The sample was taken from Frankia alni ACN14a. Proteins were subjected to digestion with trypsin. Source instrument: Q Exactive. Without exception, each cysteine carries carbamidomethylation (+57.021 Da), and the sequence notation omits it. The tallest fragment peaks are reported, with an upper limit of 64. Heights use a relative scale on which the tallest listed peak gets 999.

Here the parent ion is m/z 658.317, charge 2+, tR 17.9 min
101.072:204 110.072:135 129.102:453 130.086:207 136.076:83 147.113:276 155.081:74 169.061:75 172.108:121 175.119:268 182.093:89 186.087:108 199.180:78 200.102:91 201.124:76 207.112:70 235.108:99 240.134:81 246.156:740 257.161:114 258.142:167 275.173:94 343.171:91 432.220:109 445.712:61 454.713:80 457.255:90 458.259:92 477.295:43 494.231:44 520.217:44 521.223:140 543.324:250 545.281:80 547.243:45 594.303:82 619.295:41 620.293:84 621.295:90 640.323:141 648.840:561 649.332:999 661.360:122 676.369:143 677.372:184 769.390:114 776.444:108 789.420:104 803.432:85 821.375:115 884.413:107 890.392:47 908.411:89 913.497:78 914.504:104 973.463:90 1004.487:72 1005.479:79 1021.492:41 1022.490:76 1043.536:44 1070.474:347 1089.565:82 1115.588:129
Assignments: 246.156 -> y(2), 1070.474 -> b(10), 175.119 -> y(1), 769.390 -> b(7), 432.220 -> y(4), 884.413 -> b(8), 343.171 -> b(3), 973.463 -> y(9), 547.243 -> y(5)
Candidate: RADLTPDDADAR (confidence 90%)
Monoisotopic mass: 1314.6164 Da
Bonds covered: 5 of 11
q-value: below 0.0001
From protein: 2,3,4,5-tetrahydropyridine-2-carboxylate N-succinyltransferase (dapD, Q0RCS7)
Location: 23-34
Precursor neutral mass: 1314.619 Da